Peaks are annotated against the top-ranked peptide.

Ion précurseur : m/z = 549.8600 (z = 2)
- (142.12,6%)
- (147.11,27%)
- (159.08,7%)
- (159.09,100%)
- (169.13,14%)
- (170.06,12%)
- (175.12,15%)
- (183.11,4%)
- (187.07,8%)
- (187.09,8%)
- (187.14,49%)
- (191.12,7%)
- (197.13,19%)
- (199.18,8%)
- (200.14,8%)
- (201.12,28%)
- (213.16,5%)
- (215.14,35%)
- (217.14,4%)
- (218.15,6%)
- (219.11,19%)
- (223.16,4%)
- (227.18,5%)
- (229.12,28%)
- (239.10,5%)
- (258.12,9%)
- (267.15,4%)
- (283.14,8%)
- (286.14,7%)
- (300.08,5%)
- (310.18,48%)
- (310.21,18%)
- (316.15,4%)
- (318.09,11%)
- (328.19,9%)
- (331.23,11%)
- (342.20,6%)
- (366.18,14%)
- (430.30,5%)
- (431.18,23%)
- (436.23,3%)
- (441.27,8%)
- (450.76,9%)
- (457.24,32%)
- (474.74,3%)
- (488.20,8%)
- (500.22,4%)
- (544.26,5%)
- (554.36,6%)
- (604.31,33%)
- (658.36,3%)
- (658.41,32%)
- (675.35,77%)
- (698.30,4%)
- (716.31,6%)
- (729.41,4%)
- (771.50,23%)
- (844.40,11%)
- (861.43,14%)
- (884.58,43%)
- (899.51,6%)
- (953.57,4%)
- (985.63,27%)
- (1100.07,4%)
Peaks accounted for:
147.11 → y1
187.14 → a2
197.13 → b2-H2O
200.14 → y2-H2O
201.12 → y2-NH3
215.14 → b2
218.15 → y2
310.21 → b3-H2O
328.19 → internal-DIV
331.23 → y3
342.20 → internal-LLD
430.30 → y4
441.27 → internal-LDIV
658.41 → y6
771.50 → y7
884.58 → y8
985.63 → y9
Top hit: ITLLDIVIAK (confidence 99%)
Mods: none | Chemical formula: C52H95N11O14 | Share of listed intensity explained: 36% | Bonds covered: 8 of 9 | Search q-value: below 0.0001 | From protein: Ataxin-10 (Atxn10, P28658) | Observed mass: 1097.705 Da | Order taken from the database: D5-I6

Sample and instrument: The origin of the sample is Mus musculus. The sample: material: RNA pull-down eluate from differentiated neuronal cell lysate; extract: desthiobiotinylated RNA affinity purification. Digest: trypsin. Instrument used: Q Exactive HF. Note that fragments of known charge are reported as if singly charged.